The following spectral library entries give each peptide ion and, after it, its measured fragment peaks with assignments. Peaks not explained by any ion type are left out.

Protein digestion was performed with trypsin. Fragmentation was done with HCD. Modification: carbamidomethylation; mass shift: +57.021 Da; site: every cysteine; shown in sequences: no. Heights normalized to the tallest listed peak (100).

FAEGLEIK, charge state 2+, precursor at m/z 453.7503
(143.117, 1) GL-CO internal | (147.113, 20) y1+ | (171.112, 5) GL internal | (187.072, 2) EG internal
(191.118, 100) a2+ | (201.086, 3) AE internal | (215.138, 1) LE-CO internal | (219.112, 28) b2+
(243.134, 4) LE internal | (258.108, 3) AEG internal | (260.197, 17) y2+ | (282.143, 3) EGL-H2O internal
(300.155, 14) EGL internal | (371.191, 4) AEGL internal | (371.230, 6) y3-H2O+ | (389.240, 5) y3+
(429.196, 11) EGLE internal | (559.344, 17) y5+ | (670.379, 8) y6-H2O+ | (688.395, 33) y6+
(759.422, 30) y7+
Reliability: 0.99

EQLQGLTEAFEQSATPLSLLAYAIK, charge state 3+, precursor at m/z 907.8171
(147.112, 6) y1+ | (183.149, 10) PL-CO internal | (211.144, 7) PL internal | (240.098, 34) b2-H2O+
(242.150, 16) QL internal | (258.108, 31) b2+ | (260.197, 7) y2+ | (277.118, 12) FE internal
(280.166, 6) PLS-H2O internal | (298.174, 8) PLS internal | (299.172, 5) LQG internal | (302.134, 9) TEA internal
(331.233, 10) y3+ | (348.154, 5) EAF internal | (353.182, 22) b3-H2O+ | (370.209, 7) QLQ internal
(371.193, 9) b3+ | (405.176, 7) FEQ internal | (411.260, 5) PLSL internal | (481.245, 8) b4-H2O+
(494.299, 23) y4+ | (524.342, 6) PLSLL internal | (538.261, 22) b5-H2O+ | (544.839, 14) y10++
(556.269, 7) b5+ | (565.333, 19) y5+ | (595.376, 13) PLSLLA internal | (651.344, 9) b6-H2O+
(652.333, 6) b6-NH3+ | (669.354, 13) b6+ | (678.417, 17) y6+ | (752.400, 8) b7-H2O+
(791.500, 8) y7+ | (878.534, 27) y8+ | (899.449, 7) b8+ | (952.477, 11) b9-H2O+
(953.459, 7) b9-NH3+ | (970.481, 17) b9+ | (991.620, 9) y9+ | (1088.669, 100) y10+
(1099.536, 6) b10-H2O+ | (1117.549, 7) b10+ | (1189.716, 32) y11+ | (1260.755, 17) y12+
(1329.782, 7) y13-H2O+ | (1347.782, 14) y13+ | (1348.786, 15) y13+ isotope | (1458.822, 6) y14-NH3+
Reliability: 0.99

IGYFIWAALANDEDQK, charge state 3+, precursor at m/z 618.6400
(147.113, 10) y1+ | (157.134, 25) AL-CO internal | (159.092, 37) Imm-W | (171.113, 9) b2+
(185.129, 16) AL internal | (187.086, 14) y3-NH3++ | (221.092, 4) GY internal | (245.076, 5) DE internal
(257.160, 18) y2-H2O+ | (258.123, 6) WA internal | (258.145, 33) y2-NH3+ | (275.171, 32) y2+
(283.144, 9) YF-CO internal | (311.139, 10) YF internal | (329.160, 12) WAA internal | (334.176, 18) b3+
(368.160, 33) GYF internal | (371.207, 5) IWA internal | (390.198, 19) y3+ | (424.224, 5) YFI internal
(453.247, 15) a4+ | (474.147, 9) NDED internal | (481.245, 27) b4+ | (501.232, 8) y4-H2O+
(519.239, 19) y4+ | (594.329, 9) b5+ | (634.265, 27) y5+ | (731.290, 15) y6-NH3+
(748.310, 63) y6+ | (780.409, 18) b6+ | (802.328, 16) y7-NH3+ | (819.347, 100) y7+
(823.452, 12) a7+ | (851.447, 17) b7+ | (922.473, 20) b8+ | (932.430, 33) y8+
(1003.465, 24) y9+ | (1074.505, 16) y10+
Reliability: 0.99